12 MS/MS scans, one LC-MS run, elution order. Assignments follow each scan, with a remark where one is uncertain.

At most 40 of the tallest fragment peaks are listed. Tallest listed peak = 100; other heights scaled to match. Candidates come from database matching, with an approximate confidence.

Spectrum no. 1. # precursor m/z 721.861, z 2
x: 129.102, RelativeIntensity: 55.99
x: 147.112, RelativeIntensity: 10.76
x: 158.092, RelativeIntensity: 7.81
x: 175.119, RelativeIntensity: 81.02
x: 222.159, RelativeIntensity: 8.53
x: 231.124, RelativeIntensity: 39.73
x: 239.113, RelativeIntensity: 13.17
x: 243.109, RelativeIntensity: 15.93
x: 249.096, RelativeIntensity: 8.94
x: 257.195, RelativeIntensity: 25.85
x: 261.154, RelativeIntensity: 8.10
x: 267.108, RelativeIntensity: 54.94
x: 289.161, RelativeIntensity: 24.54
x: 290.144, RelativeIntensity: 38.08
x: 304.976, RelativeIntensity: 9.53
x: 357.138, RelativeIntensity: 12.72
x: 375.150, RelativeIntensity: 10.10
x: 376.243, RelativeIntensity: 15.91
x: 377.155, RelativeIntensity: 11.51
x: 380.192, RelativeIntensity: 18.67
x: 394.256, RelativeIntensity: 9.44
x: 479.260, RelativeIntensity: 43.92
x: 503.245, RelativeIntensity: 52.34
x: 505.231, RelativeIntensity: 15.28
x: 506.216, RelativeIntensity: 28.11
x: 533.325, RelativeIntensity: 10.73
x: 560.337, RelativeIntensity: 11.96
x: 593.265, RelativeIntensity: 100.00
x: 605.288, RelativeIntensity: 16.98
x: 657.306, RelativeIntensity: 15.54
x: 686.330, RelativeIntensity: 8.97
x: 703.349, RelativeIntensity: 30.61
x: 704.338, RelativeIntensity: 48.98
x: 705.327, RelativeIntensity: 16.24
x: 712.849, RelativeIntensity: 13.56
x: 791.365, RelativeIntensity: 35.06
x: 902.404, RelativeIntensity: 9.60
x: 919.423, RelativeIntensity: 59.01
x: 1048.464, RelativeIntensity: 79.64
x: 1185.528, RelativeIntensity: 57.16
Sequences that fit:
1) KKHEQWVSEDR selected as M+1	secure
Protein match: Mitotic checkpoint serine/threonine-protein kinase BUB1 (Bub1, O08901); Location: 262-272
Assigned peaks: 158.092 -> y1-NH3 | 175.119 -> y1 | 239.113 -> HE-CO internal | 249.096 -> HE-H2O internal | 257.195 -> b2 | 267.108 -> HE internal | 290.144 -> y2 | 376.243 -> b3-H2O | 394.256 -> b3 | 506.216 -> y4 | 593.265 -> y9^2+ | 605.288 -> y5 | 657.306 -> y10^2+ | 712.849 -> parent-NH3^2+ | 791.365 -> y6 | 902.404 -> y7-NH3 | 919.423 -> y7 | 1048.464 -> y8 | 1185.528 -> y9

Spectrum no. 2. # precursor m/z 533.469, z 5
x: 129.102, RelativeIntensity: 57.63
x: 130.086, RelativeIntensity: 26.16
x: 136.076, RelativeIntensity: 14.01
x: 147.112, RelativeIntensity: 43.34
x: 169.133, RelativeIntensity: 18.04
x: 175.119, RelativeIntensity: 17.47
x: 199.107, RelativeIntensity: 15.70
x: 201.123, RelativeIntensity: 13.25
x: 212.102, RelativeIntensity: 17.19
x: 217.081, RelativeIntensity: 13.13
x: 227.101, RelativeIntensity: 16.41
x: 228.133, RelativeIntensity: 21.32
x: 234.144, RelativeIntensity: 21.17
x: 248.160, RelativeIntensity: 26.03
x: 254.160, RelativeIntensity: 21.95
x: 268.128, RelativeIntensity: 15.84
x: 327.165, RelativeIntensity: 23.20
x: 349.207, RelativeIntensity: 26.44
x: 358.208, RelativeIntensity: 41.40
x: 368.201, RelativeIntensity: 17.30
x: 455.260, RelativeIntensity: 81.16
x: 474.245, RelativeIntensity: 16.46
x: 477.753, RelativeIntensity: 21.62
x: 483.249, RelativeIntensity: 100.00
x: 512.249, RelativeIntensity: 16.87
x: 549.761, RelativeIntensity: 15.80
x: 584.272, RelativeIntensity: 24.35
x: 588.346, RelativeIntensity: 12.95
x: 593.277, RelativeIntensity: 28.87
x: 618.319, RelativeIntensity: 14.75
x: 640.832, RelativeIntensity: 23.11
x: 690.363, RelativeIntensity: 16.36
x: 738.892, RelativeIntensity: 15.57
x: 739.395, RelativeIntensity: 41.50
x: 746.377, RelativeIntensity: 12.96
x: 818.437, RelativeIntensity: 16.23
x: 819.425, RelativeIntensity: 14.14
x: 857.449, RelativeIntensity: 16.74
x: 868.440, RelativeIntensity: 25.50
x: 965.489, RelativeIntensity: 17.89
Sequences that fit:
1) RPNKQEESESPVDRPLTENPPNK selected as M+2	probable
Protein match: SRSF protein kinase 1 (Srpk1, O70551); Location: 302-324
Assigned peaks: 129.102 -> y1-H2O | 130.086 -> y1-NH3 | 147.112 -> y1 | 228.133 -> y4^2+ | 254.160 -> b2 | 358.208 -> y3 | 368.201 -> b3 | 455.260 -> y4 | 549.761 -> b9^2+ | 584.272 -> b10-H2O^2+ | 593.277 -> b10^2+ | 640.832 -> y11^2+ | 690.363 -> y12^2+ | 738.892 -> y13^2+ | 739.395 -> y13^2+ M+1

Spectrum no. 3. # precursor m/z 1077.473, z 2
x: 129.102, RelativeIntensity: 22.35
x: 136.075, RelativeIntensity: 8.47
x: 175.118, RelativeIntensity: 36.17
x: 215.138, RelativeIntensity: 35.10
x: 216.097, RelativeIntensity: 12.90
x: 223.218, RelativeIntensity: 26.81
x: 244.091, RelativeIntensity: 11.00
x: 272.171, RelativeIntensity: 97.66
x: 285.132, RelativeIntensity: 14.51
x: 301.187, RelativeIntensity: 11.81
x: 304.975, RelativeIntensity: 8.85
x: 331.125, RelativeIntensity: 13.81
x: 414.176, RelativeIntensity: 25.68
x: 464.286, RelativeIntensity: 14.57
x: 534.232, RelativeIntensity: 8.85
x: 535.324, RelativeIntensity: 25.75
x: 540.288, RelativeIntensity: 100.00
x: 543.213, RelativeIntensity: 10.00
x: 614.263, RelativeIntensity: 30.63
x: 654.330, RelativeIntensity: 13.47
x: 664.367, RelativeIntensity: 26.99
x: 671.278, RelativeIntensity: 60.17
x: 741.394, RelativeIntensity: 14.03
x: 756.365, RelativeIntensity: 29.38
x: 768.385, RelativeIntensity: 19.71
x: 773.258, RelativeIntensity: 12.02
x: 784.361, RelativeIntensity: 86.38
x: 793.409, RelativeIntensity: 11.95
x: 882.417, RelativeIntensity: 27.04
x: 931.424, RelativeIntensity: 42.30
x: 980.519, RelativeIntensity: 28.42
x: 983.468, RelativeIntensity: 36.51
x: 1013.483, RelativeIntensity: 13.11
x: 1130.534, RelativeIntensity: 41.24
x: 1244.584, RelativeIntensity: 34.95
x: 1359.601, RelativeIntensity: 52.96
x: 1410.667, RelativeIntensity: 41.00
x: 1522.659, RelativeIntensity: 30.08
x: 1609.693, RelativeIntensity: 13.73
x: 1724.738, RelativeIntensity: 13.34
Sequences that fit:
1) LTSQDSYN(+0.98)NFTNNNPGNPR	probable
2) LTSQDSYNN(+0.98)FTNNNPGNPR	outside chance
These differ only in where the modification sits.
Protein match: BCAS3 microtubule associated cell migration factor (Bcas3, Q8CCN5); Location: 498-516
Assigned peaks for the first candidate: 136.075 -> Imm-Y | 175.118 -> y1 | 215.138 -> b2 | 216.097 -> SQ internal | 244.091 -> QD internal | 272.171 -> y2 | 331.125 -> SQD internal | 540.288 -> y5 | 654.330 -> y6 | 882.417 -> y8 | 983.468 -> y9 | 1130.534 -> y10 | 1244.584 -> y11 | 1359.601 -> y12 | 1522.659 -> y13 | 1609.693 -> y14 | 1724.738 -> y15

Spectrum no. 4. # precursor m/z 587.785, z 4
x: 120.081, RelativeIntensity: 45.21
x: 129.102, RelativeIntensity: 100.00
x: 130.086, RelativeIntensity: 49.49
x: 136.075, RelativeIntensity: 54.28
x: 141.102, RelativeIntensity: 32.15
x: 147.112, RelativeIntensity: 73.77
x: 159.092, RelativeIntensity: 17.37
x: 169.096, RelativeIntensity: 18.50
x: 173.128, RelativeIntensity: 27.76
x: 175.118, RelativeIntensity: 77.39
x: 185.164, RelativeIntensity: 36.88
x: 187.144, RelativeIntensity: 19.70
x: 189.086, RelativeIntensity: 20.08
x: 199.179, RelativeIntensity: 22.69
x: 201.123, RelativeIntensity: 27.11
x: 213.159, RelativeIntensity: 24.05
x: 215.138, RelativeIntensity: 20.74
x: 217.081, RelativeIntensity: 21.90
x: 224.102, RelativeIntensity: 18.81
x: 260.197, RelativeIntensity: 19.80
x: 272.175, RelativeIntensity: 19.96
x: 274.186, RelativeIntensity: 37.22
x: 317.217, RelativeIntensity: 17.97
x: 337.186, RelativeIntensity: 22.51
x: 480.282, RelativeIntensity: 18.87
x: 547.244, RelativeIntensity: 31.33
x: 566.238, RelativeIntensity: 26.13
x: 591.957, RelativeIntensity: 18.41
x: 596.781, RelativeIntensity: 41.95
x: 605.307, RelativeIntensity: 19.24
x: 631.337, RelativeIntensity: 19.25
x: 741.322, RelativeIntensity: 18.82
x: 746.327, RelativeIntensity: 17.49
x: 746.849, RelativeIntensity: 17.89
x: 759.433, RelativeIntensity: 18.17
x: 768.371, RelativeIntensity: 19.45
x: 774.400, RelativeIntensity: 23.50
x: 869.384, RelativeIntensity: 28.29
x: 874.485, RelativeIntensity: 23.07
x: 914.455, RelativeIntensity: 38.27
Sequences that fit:
1) EGTLSSPALHGSVLEGAGHAEGDR selected as M+1	uncertain
Assigned peaks: 175.118 -> y1 | 547.244 -> y5 | 596.781 -> y12-H2O^2+ | 741.322 -> y7 | 869.384 -> y9

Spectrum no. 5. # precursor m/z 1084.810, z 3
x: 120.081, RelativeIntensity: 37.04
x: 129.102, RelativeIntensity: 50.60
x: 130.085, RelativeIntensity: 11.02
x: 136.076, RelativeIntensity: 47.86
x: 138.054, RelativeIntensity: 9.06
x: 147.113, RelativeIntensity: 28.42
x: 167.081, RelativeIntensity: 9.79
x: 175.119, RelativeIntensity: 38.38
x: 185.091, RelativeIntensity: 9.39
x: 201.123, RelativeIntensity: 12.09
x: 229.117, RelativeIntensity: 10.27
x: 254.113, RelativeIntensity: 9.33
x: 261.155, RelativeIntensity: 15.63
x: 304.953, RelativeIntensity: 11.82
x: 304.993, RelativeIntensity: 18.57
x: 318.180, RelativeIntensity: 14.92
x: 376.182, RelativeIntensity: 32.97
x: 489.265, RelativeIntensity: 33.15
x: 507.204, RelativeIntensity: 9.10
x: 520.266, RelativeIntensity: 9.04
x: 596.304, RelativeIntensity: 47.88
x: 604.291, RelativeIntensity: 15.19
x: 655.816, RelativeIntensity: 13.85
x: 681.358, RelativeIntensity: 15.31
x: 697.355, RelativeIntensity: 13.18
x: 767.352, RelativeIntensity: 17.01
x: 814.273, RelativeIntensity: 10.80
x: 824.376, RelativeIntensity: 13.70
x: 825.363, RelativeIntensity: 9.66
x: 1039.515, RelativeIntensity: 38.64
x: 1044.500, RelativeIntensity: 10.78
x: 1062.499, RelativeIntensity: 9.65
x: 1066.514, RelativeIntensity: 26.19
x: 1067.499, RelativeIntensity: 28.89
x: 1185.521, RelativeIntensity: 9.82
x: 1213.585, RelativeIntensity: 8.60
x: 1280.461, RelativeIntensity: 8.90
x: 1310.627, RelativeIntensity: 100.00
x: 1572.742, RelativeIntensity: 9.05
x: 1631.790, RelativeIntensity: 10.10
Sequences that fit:
1) LSENSGDENMSDVTFDSLPSSPSSATPHSQK selected as M+1	probable
Protein match: Eukaryotic elongation factor 2 kinase (Eef2k, O08796); Location: 375-405
Assigned peaks: 120.081 -> Imm-F | 129.102 -> y1-H2O | 130.085 -> y1-NH3 | 147.113 -> y1 | 201.123 -> b2 | 520.266 -> y10^2+ | 596.304 -> y5 | 655.816 -> y13^2+ | 697.355 -> y6 | 1039.515 -> y10 | 1044.500 -> y20^2+ | 1213.585 -> y12 | 1310.627 -> y13

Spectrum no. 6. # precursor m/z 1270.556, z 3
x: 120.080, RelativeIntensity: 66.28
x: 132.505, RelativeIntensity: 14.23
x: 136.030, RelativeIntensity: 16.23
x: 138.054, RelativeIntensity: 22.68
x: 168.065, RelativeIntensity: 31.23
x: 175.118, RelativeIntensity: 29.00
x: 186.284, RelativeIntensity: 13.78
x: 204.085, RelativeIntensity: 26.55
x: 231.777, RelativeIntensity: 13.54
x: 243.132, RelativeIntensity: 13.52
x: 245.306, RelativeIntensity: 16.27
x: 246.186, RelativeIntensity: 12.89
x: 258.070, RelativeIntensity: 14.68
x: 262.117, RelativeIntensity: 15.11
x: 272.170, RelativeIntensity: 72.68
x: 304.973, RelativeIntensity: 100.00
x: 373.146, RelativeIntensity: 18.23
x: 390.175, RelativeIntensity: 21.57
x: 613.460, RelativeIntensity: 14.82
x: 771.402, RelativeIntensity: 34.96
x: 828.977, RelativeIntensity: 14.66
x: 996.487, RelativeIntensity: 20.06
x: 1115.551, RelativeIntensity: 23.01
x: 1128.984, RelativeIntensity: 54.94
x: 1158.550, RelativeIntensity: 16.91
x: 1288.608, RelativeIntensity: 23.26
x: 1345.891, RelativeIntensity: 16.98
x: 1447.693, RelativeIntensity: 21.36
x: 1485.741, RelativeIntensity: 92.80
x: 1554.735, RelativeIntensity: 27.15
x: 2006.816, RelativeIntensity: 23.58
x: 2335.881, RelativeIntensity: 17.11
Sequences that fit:
1) FNQSQLEAGENEQITIADDHYC(+57.02)SSGQDQGSQVPR selected as M+1	uncertain
Assigned peaks: 120.080 -> Imm-F | 175.118 -> y1 | 262.117 -> b2 | 272.170 -> y2 | 373.146 -> b3-NH3 | 390.175 -> b3 | 771.402 -> y7 | 996.487 -> y9-H2O | 1158.550 -> y11 | 2006.816 -> y18

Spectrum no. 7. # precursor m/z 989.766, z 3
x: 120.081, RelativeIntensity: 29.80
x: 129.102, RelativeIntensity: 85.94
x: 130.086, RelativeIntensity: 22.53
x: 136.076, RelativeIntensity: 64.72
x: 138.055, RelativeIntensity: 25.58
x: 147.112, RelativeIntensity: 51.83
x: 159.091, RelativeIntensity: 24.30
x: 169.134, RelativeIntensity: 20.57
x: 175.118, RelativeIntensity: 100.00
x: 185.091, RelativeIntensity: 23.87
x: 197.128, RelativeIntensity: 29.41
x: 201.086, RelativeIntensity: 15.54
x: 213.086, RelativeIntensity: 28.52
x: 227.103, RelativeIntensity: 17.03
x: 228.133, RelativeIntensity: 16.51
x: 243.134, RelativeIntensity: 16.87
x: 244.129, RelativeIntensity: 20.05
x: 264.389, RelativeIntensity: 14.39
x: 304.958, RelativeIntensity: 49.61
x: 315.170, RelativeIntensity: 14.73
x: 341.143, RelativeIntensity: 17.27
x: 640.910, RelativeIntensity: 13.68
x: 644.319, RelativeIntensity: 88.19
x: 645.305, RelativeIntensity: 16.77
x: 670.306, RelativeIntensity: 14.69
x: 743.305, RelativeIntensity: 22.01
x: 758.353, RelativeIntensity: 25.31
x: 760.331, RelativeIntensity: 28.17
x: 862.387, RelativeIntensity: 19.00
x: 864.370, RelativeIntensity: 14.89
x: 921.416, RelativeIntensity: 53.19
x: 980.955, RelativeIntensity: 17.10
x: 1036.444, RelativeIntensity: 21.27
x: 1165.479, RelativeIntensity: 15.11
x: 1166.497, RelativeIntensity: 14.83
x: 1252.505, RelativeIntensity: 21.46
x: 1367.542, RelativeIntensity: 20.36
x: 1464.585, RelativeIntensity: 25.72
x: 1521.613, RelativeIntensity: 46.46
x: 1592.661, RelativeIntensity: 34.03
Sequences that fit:
1) MSAQENVPVM(+15.99)NGVAGPDSEDYNPWADR selected as M+2	favoured
2) MSAQENVPVM(+15.99)N(+0.98)GVAGPDSEDYNPWADR selected as M+1	outside chance
The 1 Da shift has two readings: isotope or deamidation.
Protein match: BAR/IMD domain-containing adapter protein 2 (Baiap2, Q8BKX1); Location: 291-317
Assigned peaks for the first candidate: 136.076 -> Imm-Y | 159.091 -> Imm-W | 169.134 -> VP-CO internal | 175.118 -> y1 | 185.091 -> PD-CO internal | 197.128 -> VP internal | 213.086 -> PD internal | 228.133 -> GVA internal | 341.143 -> AGPD internal | 644.319 -> y5 | 743.305 -> b7-NH3 | 758.353 -> y6 | 760.331 -> b7 | 921.416 -> y7 | 1036.444 -> y8 | 1165.479 -> y9 | 1252.505 -> y10 | 1367.542 -> y11 | 1464.585 -> y12 | 1521.613 -> y13 | 1592.661 -> y14

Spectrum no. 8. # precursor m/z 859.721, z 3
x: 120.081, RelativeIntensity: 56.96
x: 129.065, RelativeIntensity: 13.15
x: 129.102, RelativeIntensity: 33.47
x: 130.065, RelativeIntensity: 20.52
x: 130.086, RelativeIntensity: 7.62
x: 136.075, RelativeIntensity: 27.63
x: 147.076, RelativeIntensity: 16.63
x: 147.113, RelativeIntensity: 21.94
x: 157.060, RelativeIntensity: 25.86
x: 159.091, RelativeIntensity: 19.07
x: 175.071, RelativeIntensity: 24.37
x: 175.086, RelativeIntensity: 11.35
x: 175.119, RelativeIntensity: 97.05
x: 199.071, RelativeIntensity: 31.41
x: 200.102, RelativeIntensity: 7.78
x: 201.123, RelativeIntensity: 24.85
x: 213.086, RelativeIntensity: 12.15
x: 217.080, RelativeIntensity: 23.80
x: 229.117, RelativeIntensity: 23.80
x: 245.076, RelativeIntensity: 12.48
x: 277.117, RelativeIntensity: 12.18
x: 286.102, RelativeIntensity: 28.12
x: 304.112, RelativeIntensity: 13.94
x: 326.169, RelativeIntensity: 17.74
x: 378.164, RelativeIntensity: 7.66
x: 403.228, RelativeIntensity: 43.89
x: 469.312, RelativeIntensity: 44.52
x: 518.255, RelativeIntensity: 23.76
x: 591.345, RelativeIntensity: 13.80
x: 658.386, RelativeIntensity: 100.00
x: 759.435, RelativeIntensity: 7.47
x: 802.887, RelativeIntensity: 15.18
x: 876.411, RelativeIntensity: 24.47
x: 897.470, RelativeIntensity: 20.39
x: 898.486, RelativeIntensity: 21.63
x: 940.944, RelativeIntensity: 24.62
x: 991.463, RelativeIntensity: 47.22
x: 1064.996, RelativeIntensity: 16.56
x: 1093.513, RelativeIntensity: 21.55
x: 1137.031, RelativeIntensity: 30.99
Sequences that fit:
1) SSESGFTEFIQYQADRPDDLDR selected as M+1	secure
Protein match: Protein DOP1A (Dop1a, Q8BL99); Location: 595-616
Assigned peaks: 120.081 -> Imm-F | 136.075 -> Imm-Y | 147.076 -> a2 | 157.060 -> b2-H2O | 175.071 -> b2 | 175.119 -> y1 | 199.071 -> SE-H2O internal | 200.102 -> QA internal | 201.123 -> DL-CO internal | 213.086 -> PD internal | 217.080 -> SE internal | 229.117 -> DL internal | 277.117 -> EF internal | 286.102 -> b3-H2O | 304.112 -> b3 | 378.164 -> FTE internal | 403.228 -> y3 | 518.255 -> y4 | 802.887 -> y13^2+ | 876.411 -> y14^2+ | 940.944 -> y15^2+ | 991.463 -> y16^2+ | 1064.996 -> y17^2+ | 1093.513 -> y18^2+ | 1137.031 -> y19^2+

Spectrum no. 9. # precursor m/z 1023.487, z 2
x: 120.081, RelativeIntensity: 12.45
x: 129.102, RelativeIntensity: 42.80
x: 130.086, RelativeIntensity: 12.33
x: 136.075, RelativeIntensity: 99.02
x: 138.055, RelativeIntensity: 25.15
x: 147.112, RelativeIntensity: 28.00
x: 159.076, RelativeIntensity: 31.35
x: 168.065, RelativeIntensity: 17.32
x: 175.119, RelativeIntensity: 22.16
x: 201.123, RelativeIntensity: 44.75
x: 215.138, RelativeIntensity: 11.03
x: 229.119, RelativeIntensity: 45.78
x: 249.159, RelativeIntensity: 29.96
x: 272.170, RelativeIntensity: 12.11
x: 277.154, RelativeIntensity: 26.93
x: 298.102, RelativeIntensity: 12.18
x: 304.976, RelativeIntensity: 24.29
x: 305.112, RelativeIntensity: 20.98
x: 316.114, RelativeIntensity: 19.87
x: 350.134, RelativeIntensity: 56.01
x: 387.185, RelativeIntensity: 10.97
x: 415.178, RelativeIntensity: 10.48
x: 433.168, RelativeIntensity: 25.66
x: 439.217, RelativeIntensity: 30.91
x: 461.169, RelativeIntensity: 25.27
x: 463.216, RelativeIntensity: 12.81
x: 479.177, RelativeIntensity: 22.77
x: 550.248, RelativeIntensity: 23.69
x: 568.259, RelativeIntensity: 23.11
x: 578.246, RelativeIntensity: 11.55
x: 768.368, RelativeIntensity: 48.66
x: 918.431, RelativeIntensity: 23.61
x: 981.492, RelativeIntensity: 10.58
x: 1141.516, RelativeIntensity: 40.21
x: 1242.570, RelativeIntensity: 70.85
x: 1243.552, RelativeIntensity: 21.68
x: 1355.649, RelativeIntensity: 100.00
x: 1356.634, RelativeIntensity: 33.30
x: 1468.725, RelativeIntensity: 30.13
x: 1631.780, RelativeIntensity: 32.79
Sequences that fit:
1) VEN(+0.98)AYILTC(+57.02)NVSLEYEK	probable
Protein match: T-complex protein 1 subunit zeta (Cct6a, P80317); Location: 225-241
Assigned peaks: 129.102 -> y1-H2O | 130.086 -> y1-NH3 | 136.075 -> Imm-Y | 147.112 -> y1 | 201.123 -> a2 | 215.138 -> LT internal | 229.119 -> b2 | 249.159 -> YI-CO internal | 277.154 -> YI internal | 298.102 -> EN(+0.98)A-H2O internal | 316.114 -> EN(+0.98)A internal | 350.134 -> N(+0.98)AY internal | 387.185 -> a4 | 415.178 -> b4 | 439.217 -> y3 | 463.216 -> N(+0.98)AYI internal | 479.177 -> EN(+0.98)AY internal | 550.248 -> y4-H2O | 568.259 -> y4 | 578.246 -> b5 | 768.368 -> y6 | 981.492 -> y8 | 1141.516 -> y9 | 1242.570 -> y10 | 1355.649 -> y11 | 1468.725 -> y12 | 1631.780 -> y13

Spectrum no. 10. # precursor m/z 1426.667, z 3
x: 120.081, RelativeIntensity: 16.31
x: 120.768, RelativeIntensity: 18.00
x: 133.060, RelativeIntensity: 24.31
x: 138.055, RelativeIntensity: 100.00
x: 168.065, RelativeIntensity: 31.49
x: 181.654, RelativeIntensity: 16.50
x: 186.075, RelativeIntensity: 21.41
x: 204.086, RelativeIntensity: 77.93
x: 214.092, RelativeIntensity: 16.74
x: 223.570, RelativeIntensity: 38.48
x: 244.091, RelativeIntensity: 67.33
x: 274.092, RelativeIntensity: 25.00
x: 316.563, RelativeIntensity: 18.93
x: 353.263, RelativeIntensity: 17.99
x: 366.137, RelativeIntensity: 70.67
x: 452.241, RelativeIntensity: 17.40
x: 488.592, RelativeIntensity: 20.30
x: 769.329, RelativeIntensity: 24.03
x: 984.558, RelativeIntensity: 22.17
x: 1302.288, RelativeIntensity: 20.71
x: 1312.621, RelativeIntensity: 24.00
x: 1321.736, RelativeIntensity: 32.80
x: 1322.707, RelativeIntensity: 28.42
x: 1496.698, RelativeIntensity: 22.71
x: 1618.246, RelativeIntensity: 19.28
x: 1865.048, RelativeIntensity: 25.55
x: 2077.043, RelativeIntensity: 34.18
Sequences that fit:
1) DQEPIGEMKEEEEDTFEYPDTTIDLSHLQSQRPLQK selected as M+2	uncertain
Assigned peaks: 120.081 -> Imm-F | 244.091 -> b2 | 769.329 -> b7 | 984.558 -> y8 | 1321.736 -> y11 | 1865.048 -> y16

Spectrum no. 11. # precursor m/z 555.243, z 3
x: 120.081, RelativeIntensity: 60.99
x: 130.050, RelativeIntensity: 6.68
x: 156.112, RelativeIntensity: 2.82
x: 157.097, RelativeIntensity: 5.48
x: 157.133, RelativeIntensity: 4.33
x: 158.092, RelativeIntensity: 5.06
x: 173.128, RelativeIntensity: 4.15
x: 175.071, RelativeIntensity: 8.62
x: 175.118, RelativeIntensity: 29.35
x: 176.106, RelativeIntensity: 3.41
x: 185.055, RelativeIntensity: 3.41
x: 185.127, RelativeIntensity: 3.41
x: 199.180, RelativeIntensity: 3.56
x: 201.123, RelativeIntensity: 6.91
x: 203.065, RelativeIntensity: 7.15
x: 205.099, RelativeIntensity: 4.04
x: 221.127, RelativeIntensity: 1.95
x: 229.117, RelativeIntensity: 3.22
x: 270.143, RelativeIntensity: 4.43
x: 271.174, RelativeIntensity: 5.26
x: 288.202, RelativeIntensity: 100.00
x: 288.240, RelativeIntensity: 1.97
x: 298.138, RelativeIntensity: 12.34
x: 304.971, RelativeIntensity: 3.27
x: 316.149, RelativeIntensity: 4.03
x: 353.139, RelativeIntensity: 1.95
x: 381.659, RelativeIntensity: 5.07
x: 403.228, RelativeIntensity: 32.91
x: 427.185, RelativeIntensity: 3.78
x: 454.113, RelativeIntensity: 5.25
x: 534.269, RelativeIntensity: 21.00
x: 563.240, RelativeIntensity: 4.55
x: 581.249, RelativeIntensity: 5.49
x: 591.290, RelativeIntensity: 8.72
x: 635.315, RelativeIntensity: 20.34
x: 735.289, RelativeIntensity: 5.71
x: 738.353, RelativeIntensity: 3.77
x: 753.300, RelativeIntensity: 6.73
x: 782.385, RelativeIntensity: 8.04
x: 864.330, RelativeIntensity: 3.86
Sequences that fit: unassigned

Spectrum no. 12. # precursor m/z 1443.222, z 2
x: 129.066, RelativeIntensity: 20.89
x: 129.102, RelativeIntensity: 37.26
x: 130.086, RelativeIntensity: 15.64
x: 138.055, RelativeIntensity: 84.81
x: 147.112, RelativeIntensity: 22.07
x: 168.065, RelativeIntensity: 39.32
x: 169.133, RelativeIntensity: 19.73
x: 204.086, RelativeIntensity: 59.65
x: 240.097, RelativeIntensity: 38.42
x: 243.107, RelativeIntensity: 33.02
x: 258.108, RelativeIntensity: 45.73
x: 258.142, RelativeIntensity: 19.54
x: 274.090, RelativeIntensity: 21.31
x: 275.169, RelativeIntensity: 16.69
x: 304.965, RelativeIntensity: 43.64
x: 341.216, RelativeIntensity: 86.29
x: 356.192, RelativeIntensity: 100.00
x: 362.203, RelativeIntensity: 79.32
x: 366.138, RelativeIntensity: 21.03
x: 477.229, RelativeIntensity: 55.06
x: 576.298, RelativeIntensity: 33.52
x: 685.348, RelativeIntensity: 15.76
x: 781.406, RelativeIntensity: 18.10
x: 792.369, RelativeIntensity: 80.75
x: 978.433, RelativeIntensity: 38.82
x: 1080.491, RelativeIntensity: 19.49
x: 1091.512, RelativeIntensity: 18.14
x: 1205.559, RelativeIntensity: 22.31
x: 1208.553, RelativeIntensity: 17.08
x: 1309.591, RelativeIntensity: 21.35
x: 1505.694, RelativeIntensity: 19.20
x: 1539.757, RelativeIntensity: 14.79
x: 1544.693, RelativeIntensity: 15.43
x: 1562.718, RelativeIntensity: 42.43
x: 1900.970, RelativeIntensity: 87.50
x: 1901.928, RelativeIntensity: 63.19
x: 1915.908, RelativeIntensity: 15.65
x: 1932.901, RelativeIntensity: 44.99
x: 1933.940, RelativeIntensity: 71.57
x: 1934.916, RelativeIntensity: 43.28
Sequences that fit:
1) INQLSELADPLKDELNLADSEVDSQK selected as M+1	secure
Protein match: Structural maintenance of chromosomes protein 6 (Smc6, Q924W5); Location: 793-818
Assigned peaks: 129.102 -> y1-H2O | 130.086 -> y1-NH3 | 147.112 -> y1 | 243.107 -> NQ internal | 258.142 -> y2-NH3 | 275.169 -> y2 | 341.216 -> LNL internal | 356.192 -> b3 | 362.203 -> y3 | 477.229 -> y4 | 576.298 -> y5 | 685.348 -> b6 | 781.406 -> b7-NH3 | 792.369 -> y7 | 978.433 -> y9 | 1091.512 -> y10 | 1205.559 -> y11 | 1544.693 -> y14-H2O | 1562.718 -> y14

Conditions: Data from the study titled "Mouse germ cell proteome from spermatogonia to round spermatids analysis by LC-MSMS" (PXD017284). Sample: Mus musculus. Proteomic profiling of mouse male germ cells isolated at nine sub-stages of spermatogenesis, from spermatogonia through meiosis to round spermatids. Each sample's peptides were split into five high-pH fractions and each fraction was analysed three times. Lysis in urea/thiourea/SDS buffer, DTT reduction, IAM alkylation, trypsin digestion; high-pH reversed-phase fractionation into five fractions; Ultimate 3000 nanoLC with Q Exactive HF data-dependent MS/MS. Recorded for this sample: material: male germ cells; fraction: fraction 1. The proteins were cleaved with trypsin. Fragmentation by HCD; spectra measured on Q Exactive HF.